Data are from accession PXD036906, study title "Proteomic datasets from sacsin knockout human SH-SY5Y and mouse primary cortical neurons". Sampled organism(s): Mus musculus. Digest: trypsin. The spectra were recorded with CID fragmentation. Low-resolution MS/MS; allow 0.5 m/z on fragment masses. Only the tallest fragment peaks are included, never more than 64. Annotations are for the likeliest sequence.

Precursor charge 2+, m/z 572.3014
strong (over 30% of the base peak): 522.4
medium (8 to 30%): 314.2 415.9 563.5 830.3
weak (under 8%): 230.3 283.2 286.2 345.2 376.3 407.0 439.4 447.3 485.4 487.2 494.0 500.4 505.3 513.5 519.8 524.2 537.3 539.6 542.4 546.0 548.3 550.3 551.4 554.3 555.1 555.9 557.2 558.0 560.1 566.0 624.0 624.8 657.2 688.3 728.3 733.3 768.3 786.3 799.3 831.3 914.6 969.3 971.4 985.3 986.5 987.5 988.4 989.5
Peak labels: 799.3: y(9); 345.2: b(1); 415.9: b(2); 688.3: b(6); 563.5: precursor-H2O++
Sequence: (tmt)-DAASGGPPSR [90%]
Formula: C44[13C]4H79N14[15N]O17
Theoretical neutral mass: 1142.5883 Da
Mass error: -0.0 ppm
Share of listed intensity explained: 13%
Bond coverage: 3 of 9
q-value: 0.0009
Protein: Phosphatidylinositol polyphosphate 5-phosphatase type IV (Inpp5e, Q9JII1)
Position in protein: 179-188
Species: Mus musculus
Observed mass: 1142.588 Da
Residues the ladder does not order: A3-G6, P7-R10